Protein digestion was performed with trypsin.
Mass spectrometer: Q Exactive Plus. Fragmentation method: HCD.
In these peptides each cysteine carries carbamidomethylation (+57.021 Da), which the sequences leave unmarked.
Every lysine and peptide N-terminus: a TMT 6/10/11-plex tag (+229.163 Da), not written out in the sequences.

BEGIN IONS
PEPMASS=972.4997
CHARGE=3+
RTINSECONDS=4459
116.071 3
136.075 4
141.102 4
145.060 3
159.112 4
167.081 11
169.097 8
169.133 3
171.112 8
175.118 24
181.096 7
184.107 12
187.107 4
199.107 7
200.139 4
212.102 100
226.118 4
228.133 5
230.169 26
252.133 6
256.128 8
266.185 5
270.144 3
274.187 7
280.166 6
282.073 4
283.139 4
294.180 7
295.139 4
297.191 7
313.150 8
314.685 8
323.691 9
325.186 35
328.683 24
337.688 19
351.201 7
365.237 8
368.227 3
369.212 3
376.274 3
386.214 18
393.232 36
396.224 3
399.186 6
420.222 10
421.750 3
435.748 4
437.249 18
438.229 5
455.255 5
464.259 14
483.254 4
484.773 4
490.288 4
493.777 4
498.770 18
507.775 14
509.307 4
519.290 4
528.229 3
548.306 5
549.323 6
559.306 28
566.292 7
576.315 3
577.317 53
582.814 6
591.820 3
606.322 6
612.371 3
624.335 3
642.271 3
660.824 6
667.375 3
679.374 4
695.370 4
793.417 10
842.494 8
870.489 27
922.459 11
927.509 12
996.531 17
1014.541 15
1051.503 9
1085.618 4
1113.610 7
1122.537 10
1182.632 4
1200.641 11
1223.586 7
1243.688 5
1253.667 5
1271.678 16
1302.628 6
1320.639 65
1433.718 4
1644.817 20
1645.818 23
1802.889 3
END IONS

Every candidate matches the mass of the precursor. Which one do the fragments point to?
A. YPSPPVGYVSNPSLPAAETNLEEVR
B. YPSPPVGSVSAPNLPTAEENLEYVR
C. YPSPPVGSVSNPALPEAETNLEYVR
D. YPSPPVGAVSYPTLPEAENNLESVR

Selected: B, YPSPPVGSVSAPNLPTAEENLEYVR.

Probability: 99%
Annotated peaks: int. PN 212.102; y11 1320.639; b3 577.317; b1 393.232; int. PNL 325.186; b3-H2O 559.306; b6 870.489; tag ion 230.169; y1 175.118; y14 isotope 1645.818; y14 1644.817; y3 437.249; b8-H2O 996.531; b11 1271.678; b8 1014.541; b7 927.509; int. PN-CO 184.107; y7 922.459; b10 1200.641; y9 1122.537; y6 793.417; y3-NH3 420.222; y8 1051.503; a1 365.237; a6 842.494; int. SAP 256.128; int. AP 169.097; int. PT-CO 171.112; int. PT 199.107; b9 1113.610; y2 274.187; y4 566.292; y10 1223.586; int. PPV 294.180; int. PPVG 351.201; int. PT-H2O 181.096; int. PTAE 399.186; int. PTA-H2O 252.133; y11^2 660.824; a3 549.323; y11-H2O 1302.628; int. NL 228.133; a11 1243.688; b11-H2O 1253.667; b10-H2O 1182.632; int. SV-CO 159.112; int. SV 187.107; int. NL-CO 200.139; y5 679.374; y12 1433.718; int. APN 283.139; b2 490.288; a9 1085.618; imm(Y) 136.075; int. AP-CO 141.102; int. GS 145.060; int. PTA 270.144; int. APNL 396.224; int. PTAEE 528.229; y16 1802.889; int. PTAEEN 642.271